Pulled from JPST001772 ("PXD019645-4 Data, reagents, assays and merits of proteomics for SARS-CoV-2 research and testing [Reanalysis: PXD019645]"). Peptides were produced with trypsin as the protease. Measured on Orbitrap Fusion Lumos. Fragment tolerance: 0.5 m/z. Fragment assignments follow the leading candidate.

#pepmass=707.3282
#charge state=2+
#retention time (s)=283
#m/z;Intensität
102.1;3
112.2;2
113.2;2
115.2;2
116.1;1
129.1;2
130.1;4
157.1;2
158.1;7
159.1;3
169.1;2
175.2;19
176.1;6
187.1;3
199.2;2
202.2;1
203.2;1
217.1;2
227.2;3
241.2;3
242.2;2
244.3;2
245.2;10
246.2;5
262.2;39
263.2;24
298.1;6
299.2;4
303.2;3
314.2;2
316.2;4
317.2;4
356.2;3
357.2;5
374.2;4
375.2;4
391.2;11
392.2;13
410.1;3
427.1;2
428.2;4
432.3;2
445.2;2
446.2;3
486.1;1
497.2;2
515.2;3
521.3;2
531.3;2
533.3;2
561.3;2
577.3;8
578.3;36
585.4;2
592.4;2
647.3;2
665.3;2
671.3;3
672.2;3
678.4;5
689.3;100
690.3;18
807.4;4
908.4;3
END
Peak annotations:
y1 +R 175.2
y2 +K 303.2
y3 +E 432.3
y4 +V 531.3
y5 +F 678.4
y6 +E 807.4
y7 +T 908.4
b2 +ED 245.2
y1-NH3 158.1
b2-H2O 227.2
b3-H2O 314.2
a1 102.1
a4 391.2
Proposed sequence: EDSSSTEFVEKR
Estimated confidence: 90%
Mods: none
Formula: C58H92N16O25
Share of listed intensity explained: 17%
Cleavages seen: 8 of 11
Residues the ladder does not order: E1-D2